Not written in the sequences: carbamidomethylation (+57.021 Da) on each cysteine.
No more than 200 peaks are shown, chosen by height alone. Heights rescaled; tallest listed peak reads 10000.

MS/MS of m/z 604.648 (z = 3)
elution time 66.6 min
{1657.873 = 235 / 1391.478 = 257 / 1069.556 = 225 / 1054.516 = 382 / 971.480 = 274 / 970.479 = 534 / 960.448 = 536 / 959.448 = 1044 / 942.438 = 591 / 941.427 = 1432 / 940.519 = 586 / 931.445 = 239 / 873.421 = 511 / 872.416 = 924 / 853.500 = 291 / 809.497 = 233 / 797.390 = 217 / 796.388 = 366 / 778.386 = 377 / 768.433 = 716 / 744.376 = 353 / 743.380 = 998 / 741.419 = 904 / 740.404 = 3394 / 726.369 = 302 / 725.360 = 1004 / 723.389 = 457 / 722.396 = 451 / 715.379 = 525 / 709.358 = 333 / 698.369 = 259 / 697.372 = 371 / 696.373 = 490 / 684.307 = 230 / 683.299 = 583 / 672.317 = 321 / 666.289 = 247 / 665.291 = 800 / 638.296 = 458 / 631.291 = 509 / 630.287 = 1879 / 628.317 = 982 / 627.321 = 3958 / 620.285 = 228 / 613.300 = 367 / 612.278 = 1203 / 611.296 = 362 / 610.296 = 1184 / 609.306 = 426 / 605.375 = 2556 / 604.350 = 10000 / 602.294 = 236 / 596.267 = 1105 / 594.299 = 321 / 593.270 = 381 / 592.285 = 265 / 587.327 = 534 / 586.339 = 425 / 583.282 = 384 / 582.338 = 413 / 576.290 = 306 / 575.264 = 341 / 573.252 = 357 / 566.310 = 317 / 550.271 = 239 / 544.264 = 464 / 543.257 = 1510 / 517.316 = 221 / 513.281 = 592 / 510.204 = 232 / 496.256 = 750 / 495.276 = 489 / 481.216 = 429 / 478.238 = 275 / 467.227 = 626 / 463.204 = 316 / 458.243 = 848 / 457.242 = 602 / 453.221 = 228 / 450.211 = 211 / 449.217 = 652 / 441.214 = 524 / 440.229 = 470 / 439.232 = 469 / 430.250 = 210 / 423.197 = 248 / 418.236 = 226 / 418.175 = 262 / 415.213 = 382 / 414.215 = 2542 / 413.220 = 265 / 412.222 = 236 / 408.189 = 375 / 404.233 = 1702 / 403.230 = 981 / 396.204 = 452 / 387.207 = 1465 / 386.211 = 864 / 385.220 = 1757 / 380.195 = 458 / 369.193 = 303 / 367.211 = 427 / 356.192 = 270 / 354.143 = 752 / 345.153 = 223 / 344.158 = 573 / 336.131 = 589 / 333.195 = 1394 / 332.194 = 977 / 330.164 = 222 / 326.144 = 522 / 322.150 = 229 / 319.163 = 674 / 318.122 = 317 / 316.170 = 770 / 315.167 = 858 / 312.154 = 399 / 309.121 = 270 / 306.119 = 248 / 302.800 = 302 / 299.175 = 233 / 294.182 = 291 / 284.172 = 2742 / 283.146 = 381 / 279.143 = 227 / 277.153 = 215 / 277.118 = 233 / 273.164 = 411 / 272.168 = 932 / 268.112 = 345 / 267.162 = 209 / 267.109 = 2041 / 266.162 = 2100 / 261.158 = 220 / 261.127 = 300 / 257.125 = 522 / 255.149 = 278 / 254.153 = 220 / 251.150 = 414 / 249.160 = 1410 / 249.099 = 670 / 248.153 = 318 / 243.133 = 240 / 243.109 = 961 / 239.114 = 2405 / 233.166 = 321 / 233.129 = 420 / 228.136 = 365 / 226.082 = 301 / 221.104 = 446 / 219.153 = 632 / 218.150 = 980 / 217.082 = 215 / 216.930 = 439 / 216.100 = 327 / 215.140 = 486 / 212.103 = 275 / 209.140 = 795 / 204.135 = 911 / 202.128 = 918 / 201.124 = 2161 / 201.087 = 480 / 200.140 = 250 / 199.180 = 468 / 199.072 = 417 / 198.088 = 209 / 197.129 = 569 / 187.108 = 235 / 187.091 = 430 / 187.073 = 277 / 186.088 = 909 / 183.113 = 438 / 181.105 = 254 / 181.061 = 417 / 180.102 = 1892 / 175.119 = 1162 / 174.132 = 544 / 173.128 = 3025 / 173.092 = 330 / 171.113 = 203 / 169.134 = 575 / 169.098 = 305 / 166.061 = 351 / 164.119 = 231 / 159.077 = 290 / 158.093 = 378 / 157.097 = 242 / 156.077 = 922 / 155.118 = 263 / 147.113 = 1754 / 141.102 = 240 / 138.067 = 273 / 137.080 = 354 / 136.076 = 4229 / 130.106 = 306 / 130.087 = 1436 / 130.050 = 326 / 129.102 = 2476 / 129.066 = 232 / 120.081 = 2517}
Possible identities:
  YIHESLESIINQTHK	high
Explained intensity: 47%
Backbone bonds with an ion: 13 of 14
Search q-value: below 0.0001
Source protein: Glycosyl transferase (PMI3195, B4F151)
Protein positions: 21-35
Neutral mass: 1810.922 Da
Residues the ladder does not order: Y1-I2
Identified fragments:
- y1, 147.11
- y2, 284.17
- y3, 385.22
- y4, 513.28
- y5, 627.32
- y6, 740.40
- y8, 940.52
- y9, 1069.56
- b2, 277.15
- b3, 414.22
- b4, 543.26
- b5, 630.29
- b6, 743.38
- b7, 872.42
- b8, 959.45
- y1-H2O, 129.10
- y1-NH3, 130.09
- y2-H2O, 266.16
- y3-H2O, 367.21
- y4-NH3, 496.26
- y5-H2O, 609.31
- y5-NH3, 610.30
- y6-H2O, 722.40
- b3-H2O, 396.20
- b5-H2O, 612.28
- b6-H2O, 725.36
- b9-H2O, 1054.52
- a2, 249.16
- a5, 602.29
- a6, 715.38
- int SL-CO, 173.13
- int SL-H2O, 183.11
- int ES-H2O, 199.07
- int IN-CO, 200.14
- int SL, 201.12
- int LE-CO, 215.14
- int ES, 217.08
- int TH-H2O, 221.10
- int IN, 228.14
- int TH, 239.11
- int NQ, 243.11
- int LE, 243.13
- int HE-H2O, 249.10
- int IH, 251.15
- int HE, 267.11
- int ESL-H2O, 312.15
- int NQT-H2O, 326.14
- int ESL, 330.16
- int HES-H2O, 336.13
- int NQT, 344.16
- int HES, 354.14
- int INQ, 356.19
- int IHE, 380.20
- int INQT, 457.24
- int IHES, 467.23
- int NQTH, 481.22
- immonium Y, 136.08
- y1-H2O isotope, 130.11
- immonium Y isotope, 137.08
- int SL-CO isotope, 174.13
- int HE isotope, 268.11
- b4 isotope, 544.26
- y5-NH3 isotope, 611.30
- b5 isotope, 631.29
- b6-H2O isotope, 726.37
- b7 isotope, 873.42
- b8 isotope, 960.45

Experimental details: Organisms in this study: Candida albicans and Proteus mirabilis HI4320. Experimental condition: strain: HI4320; medium: KBM cell culture medium; treatment: none (unconditioned medium); time: 5 h. For digestion, trypsin was used. The instrument was Q Exactive HF.